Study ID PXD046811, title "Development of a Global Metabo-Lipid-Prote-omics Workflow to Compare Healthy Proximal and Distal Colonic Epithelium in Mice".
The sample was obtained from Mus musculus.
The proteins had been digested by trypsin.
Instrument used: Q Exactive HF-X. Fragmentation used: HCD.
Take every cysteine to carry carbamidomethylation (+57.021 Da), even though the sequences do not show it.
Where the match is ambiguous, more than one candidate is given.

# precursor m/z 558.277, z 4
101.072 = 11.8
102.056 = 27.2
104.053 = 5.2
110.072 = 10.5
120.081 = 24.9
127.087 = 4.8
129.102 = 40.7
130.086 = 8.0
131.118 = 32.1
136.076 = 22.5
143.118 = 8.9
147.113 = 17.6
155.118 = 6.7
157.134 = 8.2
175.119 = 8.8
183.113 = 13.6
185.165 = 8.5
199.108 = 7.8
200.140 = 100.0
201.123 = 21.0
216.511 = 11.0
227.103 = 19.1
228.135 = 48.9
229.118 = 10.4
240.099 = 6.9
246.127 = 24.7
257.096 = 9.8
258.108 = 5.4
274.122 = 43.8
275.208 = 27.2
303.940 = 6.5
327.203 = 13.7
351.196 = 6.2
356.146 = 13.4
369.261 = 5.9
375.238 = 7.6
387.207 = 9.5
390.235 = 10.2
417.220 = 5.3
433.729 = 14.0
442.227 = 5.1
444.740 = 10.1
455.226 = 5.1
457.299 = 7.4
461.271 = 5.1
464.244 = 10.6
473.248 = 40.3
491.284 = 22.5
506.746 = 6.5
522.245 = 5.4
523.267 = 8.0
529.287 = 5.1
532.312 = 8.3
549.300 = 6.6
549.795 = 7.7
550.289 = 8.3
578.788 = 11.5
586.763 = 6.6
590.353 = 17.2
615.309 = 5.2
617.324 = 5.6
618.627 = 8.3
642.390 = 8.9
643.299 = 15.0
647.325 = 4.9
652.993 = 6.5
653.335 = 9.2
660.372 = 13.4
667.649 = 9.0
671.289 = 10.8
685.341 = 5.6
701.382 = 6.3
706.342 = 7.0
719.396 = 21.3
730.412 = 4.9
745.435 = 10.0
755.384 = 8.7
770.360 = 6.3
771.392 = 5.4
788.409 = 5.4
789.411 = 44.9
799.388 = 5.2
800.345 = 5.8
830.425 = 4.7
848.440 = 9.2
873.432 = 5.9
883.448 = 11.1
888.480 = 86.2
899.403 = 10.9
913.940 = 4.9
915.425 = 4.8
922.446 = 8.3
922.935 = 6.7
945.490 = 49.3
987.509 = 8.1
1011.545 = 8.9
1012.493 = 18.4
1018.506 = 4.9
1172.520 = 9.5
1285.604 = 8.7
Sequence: LCIVRPCEQEPEEVTDKK
Probability correct: 99%
Modified residues: only the fixed ones; Explained intensity: 36%; Backbone bonds with an ion: 12 of 17; Species: Mus musculus
Fragment ions: 147.113 is y1+; 275.208 is y2+; 390.235 is y3+; 491.284 is y4+; 590.353 is y5+; 719.396 is y6+; 848.440 is y7+; 945.490 is y8+; 473.248 is y8++; 922.446 is y15++; 652.993 is y16+++; 706.342 is y17+++; 274.122 is b2+; 387.207 is b3+; 578.788 is b9++; 1285.604 is b10+; 643.299 is b10++; 129.102 is y1-H2O+; 130.086 is y1-NH3+; 701.382 is y6-H2O+; 351.196 is y6-H2O++; 830.425 is y7-H2O+; 464.244 is y8-H2O++; 913.940 is y15-NH3++; 246.127 is a2+; 356.146 is int(EPE); 369.261 is int(IVR); 671.289 is int(PEEVTD); 101.072 is immonium Q; 102.056 is immonium E
Likely also present: NIVEQAAATAK [z=2] - 228.135 is b2+; 327.203 is b3+; 461.271 is y5+; 532.312 is y6+; 660.372 is y7+; 789.411 is y8+; 888.480 is y9+